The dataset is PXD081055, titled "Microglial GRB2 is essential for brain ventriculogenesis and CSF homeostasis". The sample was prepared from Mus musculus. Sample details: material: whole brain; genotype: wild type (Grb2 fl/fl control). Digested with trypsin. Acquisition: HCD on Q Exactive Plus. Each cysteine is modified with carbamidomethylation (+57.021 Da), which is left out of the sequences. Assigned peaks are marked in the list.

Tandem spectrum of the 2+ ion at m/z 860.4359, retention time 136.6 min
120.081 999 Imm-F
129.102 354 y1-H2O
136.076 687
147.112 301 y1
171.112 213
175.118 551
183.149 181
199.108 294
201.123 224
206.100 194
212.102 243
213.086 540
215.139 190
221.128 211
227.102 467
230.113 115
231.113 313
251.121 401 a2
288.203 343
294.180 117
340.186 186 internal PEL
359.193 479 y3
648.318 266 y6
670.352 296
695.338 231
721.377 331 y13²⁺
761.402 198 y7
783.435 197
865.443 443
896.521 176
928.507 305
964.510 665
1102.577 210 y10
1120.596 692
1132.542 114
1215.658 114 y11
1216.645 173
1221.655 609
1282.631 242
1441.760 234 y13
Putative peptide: MFPELNNLLSTTPDK
Chance of being right: 0.99
Molecular formula: C76H122N18O25S; Mass error: +1.4 ppm; Share of listed intensity explained: 31%; Backbone bonds with an ion: 7 of 14; Protein's organism: Mus musculus; Observed mass: 1718.857 Da; Order not fixed by the main ion series: M1-F2, P3-E4, N6-L8, S10-T12, P13-D14
Likely also present: SSPDLTGVVAVYEDLR, 2+, precursor 860.94. Ions: y1 (175.118), y2 (288.203), y5 (695.338), y7 (865.443), y8 (964.510), y10 (1120.596)